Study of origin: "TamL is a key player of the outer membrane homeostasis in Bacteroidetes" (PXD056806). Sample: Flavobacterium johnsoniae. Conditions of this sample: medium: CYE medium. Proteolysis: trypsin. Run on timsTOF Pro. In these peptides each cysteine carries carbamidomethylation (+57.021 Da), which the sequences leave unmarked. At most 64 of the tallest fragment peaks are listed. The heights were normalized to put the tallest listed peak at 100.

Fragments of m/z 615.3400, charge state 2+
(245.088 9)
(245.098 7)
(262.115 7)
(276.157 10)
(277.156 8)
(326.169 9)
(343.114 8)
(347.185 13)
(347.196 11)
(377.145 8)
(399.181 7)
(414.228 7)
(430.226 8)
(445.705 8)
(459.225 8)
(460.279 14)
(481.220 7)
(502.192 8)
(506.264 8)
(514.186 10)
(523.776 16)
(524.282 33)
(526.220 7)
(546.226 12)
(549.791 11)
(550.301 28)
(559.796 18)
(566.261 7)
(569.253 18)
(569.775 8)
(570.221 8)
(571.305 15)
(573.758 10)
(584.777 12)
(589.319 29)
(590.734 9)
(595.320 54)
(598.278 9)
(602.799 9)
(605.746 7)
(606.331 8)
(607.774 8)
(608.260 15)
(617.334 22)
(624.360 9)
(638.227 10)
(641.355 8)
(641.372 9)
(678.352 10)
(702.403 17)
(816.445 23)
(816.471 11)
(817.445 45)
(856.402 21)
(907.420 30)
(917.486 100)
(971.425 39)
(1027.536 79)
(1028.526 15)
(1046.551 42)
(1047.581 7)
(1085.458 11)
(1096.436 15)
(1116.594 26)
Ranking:
  LAQTNLEIAEK (prob. 0.99)
Elemental formula: C53H92N14O19
Calculated monoisotopic mass: 1228.6663 Da
Error: -0.7 ppm
Measured neutral mass: 1228.665 Da
Order not shown by the fragments: A2-Q3, E10-K11
Identified fragments:
(245.088 9) (unassigned)
(245.098 7) (unassigned)
(262.115 7) (unassigned)
(276.157 10) (y2)
(277.156 8) (unassigned)
(326.169 9) (unassigned)
(343.114 8) (unassigned)
(347.185 13) (unassigned)
(347.196 11) (y3)
(377.145 8) (unassigned)
(399.181 7) (unassigned)
(414.228 7) (b4)
(430.226 8) (unassigned)
(445.705 8) (unassigned)
(459.225 8) (unassigned)
(460.279 14) (y4)
(481.220 7) (unassigned)
(502.192 8) (unassigned)
(506.264 8) (unassigned)
(514.186 10) (unassigned)
(523.776 16) (unassigned)
(524.282 33) (unassigned)
(526.220 7) (unassigned)
(546.226 12) (unassigned)
(549.791 11) (y10-H2O++)
(550.301 28) (unassigned)
(559.796 18) (unassigned)
(566.261 7) (unassigned)
(569.253 18) (unassigned)
(569.775 8) (unassigned)
(570.221 8) (unassigned)
(571.305 15) (y5-H2O)
(573.758 10) (unassigned)
(584.777 12) (unassigned)
(589.319 29) (y5)
(590.734 9) (unassigned)
(595.320 54) (unassigned)
(598.278 9) (unassigned)
(602.799 9) (unassigned)
(605.746 7) (unassigned)
(606.331 8) (parent-H2O++)
(607.774 8) (unassigned)
(608.260 15) (unassigned)
(617.334 22) (unassigned)
(624.360 9) (unassigned)
(638.227 10) (unassigned)
(641.355 8) (b6)
(641.372 9) (unassigned)
(678.352 10) (unassigned)
(702.403 17) (y6)
(816.445 23) (y7)
(816.471 11) (unassigned)
(817.445 45) (unassigned)
(856.402 21) (unassigned)
(907.420 30) (unassigned)
(917.486 100) (y8)
(971.425 39) (unassigned)
(1027.536 79) (y9-H2O)
(1028.526 15) (y9-NH3)
(1046.551 42) (unassigned)
(1047.581 7) (unassigned)
(1085.458 11) (unassigned)
(1096.436 15) (unassigned)
(1116.594 26) (y10)